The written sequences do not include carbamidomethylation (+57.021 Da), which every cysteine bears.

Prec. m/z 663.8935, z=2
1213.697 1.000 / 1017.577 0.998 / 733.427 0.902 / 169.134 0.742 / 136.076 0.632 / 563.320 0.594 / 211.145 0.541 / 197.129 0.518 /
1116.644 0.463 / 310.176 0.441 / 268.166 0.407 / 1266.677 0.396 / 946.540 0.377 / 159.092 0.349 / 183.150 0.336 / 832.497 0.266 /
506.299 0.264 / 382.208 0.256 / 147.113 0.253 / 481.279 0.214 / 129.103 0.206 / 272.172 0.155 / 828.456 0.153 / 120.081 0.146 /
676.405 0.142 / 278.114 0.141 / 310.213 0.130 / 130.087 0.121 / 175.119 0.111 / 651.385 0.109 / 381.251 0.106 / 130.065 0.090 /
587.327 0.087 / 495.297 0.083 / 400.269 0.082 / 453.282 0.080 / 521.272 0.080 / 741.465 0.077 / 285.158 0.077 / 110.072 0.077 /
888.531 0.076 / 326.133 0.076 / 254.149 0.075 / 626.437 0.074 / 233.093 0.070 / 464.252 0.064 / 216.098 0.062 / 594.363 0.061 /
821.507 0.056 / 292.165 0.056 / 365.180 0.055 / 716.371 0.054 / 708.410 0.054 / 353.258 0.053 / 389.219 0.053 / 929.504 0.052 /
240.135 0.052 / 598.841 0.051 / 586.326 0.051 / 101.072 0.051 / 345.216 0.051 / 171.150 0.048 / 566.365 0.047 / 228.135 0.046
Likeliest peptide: IPVANVGIGPVYK - 0.99
Modifications: none
Calculated mass: 1325.7707 Da
Precursor error: +1.3 ppm
Bonds covered: 11 of 12
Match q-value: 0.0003
Protein match: Eukaryotic translation initiation factor 5B (SMACR_01718, A0A8S9A5E6)
Taxon: Sordaria macrospora
Residues whose order the peaks leave open: P10-V11
Explained peaks:
147.11,y1
310.18,y2
506.30,y4
563.32,y5
676.41,y6
733.43,y7
832.50,y8
946.54,y9
1017.58,y10
1116.64,y11
1213.70,y12
211.15,b2
310.21,b3
381.25,b4
495.30,b5
594.36,b6
651.39,b7
129.10,y1-H2O
130.09,y1-NH3
292.17,y2-H2O
929.50,y9-NH3
598.84,y12-NH3++
183.15,a2
353.26,a4
566.37,a6
169.13,int PV-CO
197.13,int PV
228.14,int GIG
254.15,int GPV
268.17,int PVA
285.16,int VAN
382.21,int PVAN
481.28,int PVANV
136.08,immonium Y

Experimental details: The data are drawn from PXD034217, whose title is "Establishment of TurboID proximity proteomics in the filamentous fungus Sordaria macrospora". This sample is of Sordaria macrospora origin. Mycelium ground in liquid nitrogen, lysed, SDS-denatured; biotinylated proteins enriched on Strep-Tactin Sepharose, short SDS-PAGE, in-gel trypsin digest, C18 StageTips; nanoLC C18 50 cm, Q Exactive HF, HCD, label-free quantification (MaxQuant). Sample details: material: mycelium; medium: Sordaria Westergaard's medium with 50 nM biotin and 40 mg/L arginine; time: 4 days growth; treatment: biotin boost 10 µM, 30 min; extract: biotin affinity purification (Strep-Tactin). The protein sample was treated with trypsin for digestion. Measurements were performed with Q Exactive HF as the instrument. Peaks come from MaxQuant's processed lists, in which most multiply charged fragments are given as 1+.